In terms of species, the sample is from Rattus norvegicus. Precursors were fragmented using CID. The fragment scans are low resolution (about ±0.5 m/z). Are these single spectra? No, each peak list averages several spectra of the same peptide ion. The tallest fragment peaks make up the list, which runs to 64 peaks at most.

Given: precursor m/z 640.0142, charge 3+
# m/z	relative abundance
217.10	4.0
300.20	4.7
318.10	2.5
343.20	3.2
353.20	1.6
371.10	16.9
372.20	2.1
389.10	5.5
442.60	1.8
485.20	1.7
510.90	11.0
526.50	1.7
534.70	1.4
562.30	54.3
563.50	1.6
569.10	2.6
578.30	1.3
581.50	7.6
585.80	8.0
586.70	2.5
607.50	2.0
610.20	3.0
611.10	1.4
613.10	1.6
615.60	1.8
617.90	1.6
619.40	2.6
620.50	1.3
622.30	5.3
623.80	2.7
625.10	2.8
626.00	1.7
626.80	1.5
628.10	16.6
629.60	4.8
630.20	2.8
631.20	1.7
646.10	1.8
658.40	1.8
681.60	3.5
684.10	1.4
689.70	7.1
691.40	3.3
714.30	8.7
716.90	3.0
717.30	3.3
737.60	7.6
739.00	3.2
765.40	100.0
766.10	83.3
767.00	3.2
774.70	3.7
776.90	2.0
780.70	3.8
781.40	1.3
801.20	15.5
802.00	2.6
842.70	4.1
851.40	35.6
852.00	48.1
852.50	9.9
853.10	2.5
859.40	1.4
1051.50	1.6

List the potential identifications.
1. SETAPAAPAAPAPAEKTPIK 99%

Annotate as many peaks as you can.
* 217.10 = b2
* 318.10 = b3
* 371.10 = b4-H2O
* 372.20 = b4-H2O iso1
* 389.10 = b4
* 510.90 = y16+++
* 562.30 = y11++
* 610.20 = b7-H2O
* 611.10 = b7-H2O iso1
* 628.10 = b7
* 681.60 = y14++
* 716.90 = y15++
* 765.40 = y16++
* 801.20 = y17++
* 851.40 = y18++